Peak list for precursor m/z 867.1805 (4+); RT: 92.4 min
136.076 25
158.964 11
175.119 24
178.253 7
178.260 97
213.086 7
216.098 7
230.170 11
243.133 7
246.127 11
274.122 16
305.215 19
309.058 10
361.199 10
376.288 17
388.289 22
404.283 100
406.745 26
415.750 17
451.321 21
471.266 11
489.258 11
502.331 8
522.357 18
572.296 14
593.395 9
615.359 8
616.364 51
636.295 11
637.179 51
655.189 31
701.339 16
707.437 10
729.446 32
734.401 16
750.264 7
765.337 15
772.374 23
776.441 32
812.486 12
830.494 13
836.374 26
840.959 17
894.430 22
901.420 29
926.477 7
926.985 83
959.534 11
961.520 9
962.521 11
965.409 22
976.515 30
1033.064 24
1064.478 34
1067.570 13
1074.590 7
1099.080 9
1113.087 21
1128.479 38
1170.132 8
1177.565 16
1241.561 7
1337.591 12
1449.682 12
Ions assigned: {"Y immonium": 136.076, "y(1)": 175.119, "internal-PD": 213.086, "internal-LC[Carbamidomethyl]-CO": 246.127, "internal-LC[Carbamidomethyl]": 274.122, "whole tag": 305.215, "y(2)": 361.199, "a(1)": 376.288, "b(1)": 404.283, "y(3)": 489.258, "y(4)-CH4SO": 572.296, "b(3)": 616.364, "y(4)": 636.295, "y(5)-CH4SO": 701.339, "b(4)": 729.446, "internal-K[TMTpro]EGD": 734.401, "y(5)": 765.337, "y(6)-CH4SO": 772.374, "b(8)++": 776.441, "b(5)-H2O": 812.486, "b(5)": 830.494, "y(6)": 836.374, "b(9)++": 840.959, "y(7)-CH4SO": 901.420, "b(11)++": 926.985, "b(6)": 959.534, "y(7)": 965.409, "b(12)++": 976.515, "b(13)++": 1033.064, "y(8)-CH4SO": 1064.478, "b(14)++": 1113.087, "y(8)": 1128.479, "y(9)-CH4SO": 1177.565, "y(9)": 1241.561, "y(10)-CH4SO": 1337.591}
Match: [TMTpro]-VPDITEC[Carbamidomethyl]K[TMTpro]EGDVLC[Carbamidomethyl]IYEAEM[Oxidation]QWR (confidence 99%)
Molecular formula: C138[13C]14H239N33[15N]4O48S3
Share of listed intensity explained: 63%
Protein match: NADH dehydrogenase [ubiquinone] 1 beta subcomplex subunit 10 (Ndufb10, Q9DCS9)
Protein's organism: Mus musculus
Order taken from the database: P2-D3, C7-K8, G10-D11

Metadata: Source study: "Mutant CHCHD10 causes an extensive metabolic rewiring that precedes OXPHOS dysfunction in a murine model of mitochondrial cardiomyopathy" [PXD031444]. The specimen is from Mus musculus. Conditions of this sample: material: heart. Digestion was done with trypsin. Spectra were acquired by HCD fragmentation; the instrument was Orbitrap Fusion Lumos.